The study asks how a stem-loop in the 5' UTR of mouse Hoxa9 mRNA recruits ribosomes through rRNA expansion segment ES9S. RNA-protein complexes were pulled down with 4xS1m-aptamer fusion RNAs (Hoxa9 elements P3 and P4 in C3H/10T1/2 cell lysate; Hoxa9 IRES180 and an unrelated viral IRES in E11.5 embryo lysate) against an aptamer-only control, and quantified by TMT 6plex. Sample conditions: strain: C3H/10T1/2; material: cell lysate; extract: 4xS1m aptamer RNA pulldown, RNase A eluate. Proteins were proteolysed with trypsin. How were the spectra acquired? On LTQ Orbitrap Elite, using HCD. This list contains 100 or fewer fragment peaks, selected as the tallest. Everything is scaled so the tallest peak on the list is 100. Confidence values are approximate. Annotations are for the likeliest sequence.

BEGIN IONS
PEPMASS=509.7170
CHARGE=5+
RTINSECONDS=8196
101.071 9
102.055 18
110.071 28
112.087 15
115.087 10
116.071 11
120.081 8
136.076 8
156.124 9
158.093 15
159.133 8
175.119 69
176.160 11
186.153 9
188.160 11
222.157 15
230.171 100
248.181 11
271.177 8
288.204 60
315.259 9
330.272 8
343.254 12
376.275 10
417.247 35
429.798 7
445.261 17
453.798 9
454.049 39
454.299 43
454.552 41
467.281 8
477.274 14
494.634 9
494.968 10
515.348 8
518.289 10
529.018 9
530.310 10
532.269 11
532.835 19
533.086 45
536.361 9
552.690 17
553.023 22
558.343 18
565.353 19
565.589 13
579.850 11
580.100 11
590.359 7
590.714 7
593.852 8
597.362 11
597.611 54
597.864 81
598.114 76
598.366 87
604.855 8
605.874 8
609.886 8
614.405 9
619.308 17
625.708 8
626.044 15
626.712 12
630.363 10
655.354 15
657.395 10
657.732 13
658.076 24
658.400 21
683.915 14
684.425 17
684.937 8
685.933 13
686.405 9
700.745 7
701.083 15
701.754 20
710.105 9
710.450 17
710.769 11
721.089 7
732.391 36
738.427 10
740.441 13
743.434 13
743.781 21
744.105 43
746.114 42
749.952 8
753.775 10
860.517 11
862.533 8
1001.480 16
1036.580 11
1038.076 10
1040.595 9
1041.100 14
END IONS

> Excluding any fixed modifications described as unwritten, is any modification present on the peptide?
Yes. Present: a TMT 6/10/11-plex tag on the N-terminus, a TMT 6/10/11-plex tag on K2, a TMT 6/10/11-plex tag on K4 and a TMT 6/10/11-plex tag on K5.

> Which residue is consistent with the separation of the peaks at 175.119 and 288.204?
The peaks are 113.085 apart, matching leucine or isoleucine (L/I) with residue mass 113.084.

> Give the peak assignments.
y1 = 175.119; y2 = 288.204; y3 = 417.247; y4 = 532.269; y5 = 619.308; y6 = 732.391; y9 = 1001.480; b1 = 343.254; b11+++ = 710.105; y1-NH3 = 158.093; y2-NH3 = 271.177; a1 = 315.259; E immonium = 102.055; R-NH3 immonium = 112.087; cleaved tag = 230.171

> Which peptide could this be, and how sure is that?
[TMT6plex]-LK[TMT6plex]EK[TMT6plex]K[TMT6plex]PGDLSDELR
Estimated probability: 0.99
Could also be: none in contention